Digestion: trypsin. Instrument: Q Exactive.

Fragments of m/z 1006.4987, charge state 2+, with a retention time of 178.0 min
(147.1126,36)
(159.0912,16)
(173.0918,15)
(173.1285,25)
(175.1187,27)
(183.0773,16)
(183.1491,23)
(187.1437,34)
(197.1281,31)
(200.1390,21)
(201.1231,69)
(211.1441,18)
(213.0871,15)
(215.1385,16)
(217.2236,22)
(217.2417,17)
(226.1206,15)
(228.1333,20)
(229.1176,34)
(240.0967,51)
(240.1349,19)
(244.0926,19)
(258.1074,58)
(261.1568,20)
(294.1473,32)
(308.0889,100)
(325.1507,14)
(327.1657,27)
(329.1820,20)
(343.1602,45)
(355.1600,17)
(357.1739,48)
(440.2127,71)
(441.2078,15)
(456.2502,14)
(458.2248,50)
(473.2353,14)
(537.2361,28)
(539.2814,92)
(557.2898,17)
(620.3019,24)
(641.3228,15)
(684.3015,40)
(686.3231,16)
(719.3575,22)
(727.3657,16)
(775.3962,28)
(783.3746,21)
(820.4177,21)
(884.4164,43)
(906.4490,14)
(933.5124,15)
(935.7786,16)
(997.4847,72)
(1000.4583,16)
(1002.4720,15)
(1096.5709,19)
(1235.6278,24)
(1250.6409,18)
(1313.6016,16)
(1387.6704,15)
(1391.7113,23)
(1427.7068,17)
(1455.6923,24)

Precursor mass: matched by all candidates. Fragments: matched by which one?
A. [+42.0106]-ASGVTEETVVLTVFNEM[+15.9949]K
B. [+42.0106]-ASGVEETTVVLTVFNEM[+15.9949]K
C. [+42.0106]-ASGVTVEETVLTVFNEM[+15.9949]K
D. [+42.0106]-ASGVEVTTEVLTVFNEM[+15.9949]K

The answer is [+42.0106]-ASGVTVEETVLTVFNEM[+15.9949]K, option C.

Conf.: 99%
Marked peaks: y1 at 147.1126; y2 at 294.1473; y4 at 537.2361; y5 at 684.3015; y6 at 783.3746; y7 at 884.4164; y8 at 997.4847; y9 at 1096.5709; y12 at 1455.6923; y16²⁺ at 906.4490; b3 at 258.1074; b4 at 357.1739; b5 at 458.2248; b6 at 557.2898; b7 at 686.3231; y4-CH4SO at 473.2353; y5-CH4SO at 620.3019; y7-CH4SO at 820.4177; y12-H2O²⁺ at 719.3575; b2-H2O at 183.0773; b3-H2O at 240.0967; b5-H2O at 440.2127; b6-H2O at 539.2814; a2 at 173.0918; a4 at 329.1820; int(VT-CO) at 173.1285; int(LT-CO) at 187.1437; int(LT-H2O) at 197.1281; int(VT) at 201.1231; int(LT) at 215.1385; int(VE) at 229.1176; int(NE) at 244.0926